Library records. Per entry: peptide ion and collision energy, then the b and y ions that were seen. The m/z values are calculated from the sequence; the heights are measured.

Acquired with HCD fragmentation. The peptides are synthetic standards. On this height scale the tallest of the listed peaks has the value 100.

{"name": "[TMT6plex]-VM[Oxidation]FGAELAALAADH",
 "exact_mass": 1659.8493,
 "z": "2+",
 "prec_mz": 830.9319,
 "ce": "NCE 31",
 "peak_list": [[156.077, 100, "y1"], [271.104, 61, "y2"], [329.239, 15, "b1"], [342.141, 41, "y3"], [413.178, 40, "y4"], [476.274, 6, "b2"], [526.262, 16, "y5"], [597.299, 10, "y6"], [623.342, 4, "b3"], [668.336, 4, "y7"], [680.364, 3, "b4"], [751.401, 6, "b5"], [781.420, 3, "y8"], [880.444, 23, "b6"], [910.463, 1, "y9"], [993.528, 11, "b7"], [1038.521, 2, "y11"], [1064.565, 16, "b8"], [1135.602, 26, "b9"], [1248.686, 14, "b10"], [1319.723, 12, "b11"], [1332.625, 1, "y13"], [1390.760, 7, "b12"], [1505.787, 13, "b13"]]}

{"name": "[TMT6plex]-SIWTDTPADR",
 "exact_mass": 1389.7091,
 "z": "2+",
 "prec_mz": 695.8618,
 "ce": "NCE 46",
 "peak_list": [[175.119, 100, "y1"], [290.146, 6, "y2"], [317.202, 69, "b1"], [430.286, 35, "b2"], [458.236, 21, "y4"], [559.283, 32, "y5"], [616.366, 14, "b3"], [674.310, 2, "y6"], [717.413, 5, "b4"], [775.358, 3, "y7"], [832.440, 24, "b5"], [933.488, 2, "b6"], [961.437, 1, "y8"]]}

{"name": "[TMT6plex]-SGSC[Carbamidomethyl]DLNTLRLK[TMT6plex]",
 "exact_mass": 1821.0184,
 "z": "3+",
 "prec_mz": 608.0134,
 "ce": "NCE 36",
 "peak_list": [[317.202, 9, "b1"], [323.234, 2, "y3(2+)"], [374.224, 4, "b2"], [376.276, 29, "y1"], [379.776, 6, "y4(2+)"], [430.300, 6, "y5(2+)"], [461.256, 7, "b3"], [487.321, 3, "y6(2+)"], [489.360, 31, "y2"], [543.863, 100, "y7(2+)"], [601.377, 3, "y8(2+)"], [621.286, 6, "b4"], [645.461, 2, "y3"], [667.340, 11, "b10(2+)"], [681.392, 3, "y9(2+)"], [723.882, 3, "b11(2+)"], [724.908, 4, "y10(2+)"], [736.313, 77, "b5"], [753.419, 14, "y11(2+)"], [758.545, 1, "y4"], [849.397, 13, "b6"], [859.593, 2, "y5"], [963.440, 8, "b7"], [973.636, 2, "y6"], [1064.488, 4, "b8"], [1086.720, 1, "y7"], [1177.572, 2, "b9"]]}

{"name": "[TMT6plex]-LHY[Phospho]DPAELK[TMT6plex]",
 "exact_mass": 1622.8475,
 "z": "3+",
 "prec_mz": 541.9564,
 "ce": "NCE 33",
 "peak_list": [[240.660, 3, "b2(2+)"], [343.254, 5, "b1"], [362.175, 6, "b3(2+)"], [376.276, 28, "y1"], [393.750, 13, "y5(2+)"], [419.689, 100, "b4(2+)"], [468.215, 20, "b5(2+)"], [480.313, 6, "b2"], [489.360, 28, "y2"], [503.733, 17, "b6(2+)"], [568.255, 13, "b7(2+)"], [618.402, 32, "y3"], [689.440, 10, "y4"], [723.343, 2, "b3"], [786.492, 15, "y5"], [838.370, 27, "b4"], [1006.460, 1, "b6"]]}

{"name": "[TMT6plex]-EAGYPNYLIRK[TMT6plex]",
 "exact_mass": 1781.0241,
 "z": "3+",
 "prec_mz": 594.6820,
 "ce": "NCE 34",
 "peak_list": [[266.692, 3, "y2(2+)"], [323.234, 5, "y3(2+)"], [359.213, 49, "b1"], [376.276, 69, "y1"], [379.776, 8, "y4(2+)"], [430.250, 17, "b2"], [461.308, 10, "y5(2+)"], [487.271, 34, "b3"], [518.329, 2, "y6(2+)"], [532.377, 5, "y2"], [566.856, 47, "y7(2+)"], [645.461, 5, "y3"], [648.387, 10, "y8(2+)"], [650.335, 100, "b4"], [676.898, 25, "y9(2+)"], [703.885, 12, "b10(2+)"], [712.417, 63, "y10(2+)"], [758.545, 2, "y4"], [861.430, 39, "b6"], [1024.494, 12, "b7"], [1035.651, 2, "y6"], [1132.704, 15, "y7"], [1137.578, 5, "b8"]]}

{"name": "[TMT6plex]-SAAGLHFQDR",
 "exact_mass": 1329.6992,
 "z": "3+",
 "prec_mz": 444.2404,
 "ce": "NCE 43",
 "peak_list": [[175.119, 43, "y1"], [290.146, 6, "y2"], [317.202, 18, "b1"], [351.670, 8, "y5(2+)"], [388.239, 36, "b2"], [418.204, 15, "y3"], [459.276, 43, "b3"], [516.298, 100, "b4"], [565.273, 47, "y4"], [629.382, 19, "b5"], [702.332, 8, "y5"], [943.474, 1, "y8"]]}

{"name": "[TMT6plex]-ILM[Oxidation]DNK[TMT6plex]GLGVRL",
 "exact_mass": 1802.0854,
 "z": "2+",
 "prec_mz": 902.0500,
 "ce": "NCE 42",
 "peak_list": [[132.102, 1, "y1"], [288.203, 8, "y2"], [343.254, 100, "b1"], [387.271, 5, "y3"], [444.293, 15, "y4"], [456.338, 41, "b2"], [486.332, 3, "y7(2+)"], [543.353, 27, "y8(2+)"], [557.377, 7, "y5"], [600.867, 4, "y9(2+)"], [614.398, 17, "y6"], [718.401, 2, "b4"], [971.656, 8, "y7"], [1085.699, 61, "y8"], [1200.726, 12, "y9"]]}

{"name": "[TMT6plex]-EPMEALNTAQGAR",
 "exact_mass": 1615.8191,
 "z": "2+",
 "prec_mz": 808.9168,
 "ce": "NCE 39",
 "peak_list": [[175.119, 26, "y1"], [246.156, 3, "y2"], [303.178, 6, "y3"], [359.213, 100, "b1"], [431.236, 4, "y4"], [456.266, 7, "b2"], [502.273, 6, "y5"], [587.306, 5, "b3"], [603.321, 4, "y6"], [716.349, 9, "b4"], [717.364, 15, "y7"], [787.386, 10, "b5"], [830.448, 5, "y8"], [900.470, 4, "b6"], [901.485, 17, "y9"], [1014.513, 3, "b7"], [1030.528, 4, "y10"], [1258.621, 4, "y12"], [1371.678, 2, "b11"]]}

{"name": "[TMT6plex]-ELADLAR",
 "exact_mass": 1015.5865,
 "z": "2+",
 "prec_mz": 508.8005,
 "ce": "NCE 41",
 "peak_list": [[175.119, 54, "y1"], [246.156, 5, "y2"], [359.240, 45, "y3"], [472.297, 16, "b2"], [474.267, 3, "y4"], [543.334, 14, "b3"], [545.304, 5, "y5"], [658.361, 100, "b4"], [771.445, 12, "b5"]]}

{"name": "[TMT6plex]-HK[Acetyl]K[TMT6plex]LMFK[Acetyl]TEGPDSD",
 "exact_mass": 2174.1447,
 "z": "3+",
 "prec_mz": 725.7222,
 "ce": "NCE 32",
 "peak_list": [[134.045, 5, "y1"], [221.077, 22, "y2"], [367.229, 4, "b1"], [433.157, 30, "y4"], [447.800, 8, "b3(2+)"], [490.178, 26, "y5"], [504.342, 19, "b4(2+)"], [569.862, 33, "b5(2+)"], [643.396, 39, "b6(2+)"], [720.268, 5, "y7"], [728.449, 100, "b7(2+)"], [778.973, 45, "b8(2+)"], [843.494, 75, "b9(2+)"], [872.005, 76, "b10(2+)"], [978.045, 18, "b12(2+)"]]}

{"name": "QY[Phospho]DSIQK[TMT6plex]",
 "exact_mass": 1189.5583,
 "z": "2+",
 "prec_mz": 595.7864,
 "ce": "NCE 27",
 "peak_list": [[372.096, 14, "b2"], [376.276, 63, "y1"], [487.122, 8, "b3"], [504.334, 100, "y2"], [574.154, 9, "b4"], [617.418, 21, "y3"], [687.239, 9, "b5"], [704.450, 17, "y4"], [815.297, 4, "b6"], [819.477, 19, "y5"], [1062.507, 3, "y6"]]}

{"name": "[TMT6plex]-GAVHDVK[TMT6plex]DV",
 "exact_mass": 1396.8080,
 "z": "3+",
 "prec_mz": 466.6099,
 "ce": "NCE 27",
 "peak_list": [[118.086, 5, "y1"], [297.682, 50, "b4(2+)"], [355.195, 100, "b5(2+)"], [358.229, 4, "b2"], [404.729, 23, "b6(2+)"], [457.297, 57, "b3"], [471.266, 12, "y6(2+)"], [590.371, 53, "y3"], [594.356, 7, "b4"], [689.440, 28, "y4"], [804.466, 43, "y5"]]}

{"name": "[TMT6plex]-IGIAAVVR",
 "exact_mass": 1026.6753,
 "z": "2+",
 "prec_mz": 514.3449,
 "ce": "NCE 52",
 "peak_list": [[175.119, 100, "y1"], [258.169, 3, "y5(2+)"], [274.187, 13, "y2"], [343.254, 30, "b1"], [373.256, 5, "y3"], [400.276, 57, "b2"], [444.293, 6, "y4"], [513.360, 76, "b3"], [515.330, 6, "y5"], [584.397, 93, "b4"], [655.434, 35, "b5"], [685.436, 9, "y7"], [754.502, 2, "b6"]]}